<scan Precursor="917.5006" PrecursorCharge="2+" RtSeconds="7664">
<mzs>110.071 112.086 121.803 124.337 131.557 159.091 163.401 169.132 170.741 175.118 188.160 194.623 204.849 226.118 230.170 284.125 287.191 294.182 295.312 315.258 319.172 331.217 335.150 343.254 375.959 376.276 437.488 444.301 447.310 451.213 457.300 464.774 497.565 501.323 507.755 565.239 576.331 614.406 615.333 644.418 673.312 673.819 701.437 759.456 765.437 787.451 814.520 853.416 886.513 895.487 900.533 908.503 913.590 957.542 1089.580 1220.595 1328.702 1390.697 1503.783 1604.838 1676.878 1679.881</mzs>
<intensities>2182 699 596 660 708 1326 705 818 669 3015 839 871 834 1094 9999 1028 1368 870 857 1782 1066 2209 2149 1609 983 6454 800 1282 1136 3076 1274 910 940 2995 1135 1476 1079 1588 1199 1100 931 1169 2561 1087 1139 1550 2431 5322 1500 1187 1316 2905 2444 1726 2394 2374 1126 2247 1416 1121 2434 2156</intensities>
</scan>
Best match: (tmt)-TLGISLVQVETEC(cam)R
ID confidence: almost certain, 99%
Modified residues: a TMT 6/10/11-plex tag on the N-terminus and carbamidomethylation on C13
Chemical formula: C75[13C]4H137N20[15N]O26S
Monoisotopic mass: 1832.9869 Da
Share of listed intensity explained: 36%
Backbone bonds with an ion: 10 of 13
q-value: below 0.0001
From protein: Coiled-coil domain-containing protein 22 (CCDC22, A0ABI7W8B4)
Protein positions: 357-370
Organism: Felis catus
Order not fixed by the main ion series: Q8-E10, T11-E12
Labelled peaks: 112.09 immonium R-17; 175.12 y(1); 230.17 cleaved tag; 331.22 b(1); 335.15 y(2); 444.30 b(2); 501.32 b(3); 565.24 y(4); 614.41 b(4); 701.44 b(5); 814.52 b(6); 913.59 b(7); 1220.60 y(10); 1390.70 y(12); 1503.78 y(13)

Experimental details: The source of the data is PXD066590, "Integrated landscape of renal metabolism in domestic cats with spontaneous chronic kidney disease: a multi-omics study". The sample was taken from Felis catus. Experimental condition: material: kidney cortex. Digested with trypsin. Spectra were acquired on Orbitrap Fusion Lumos.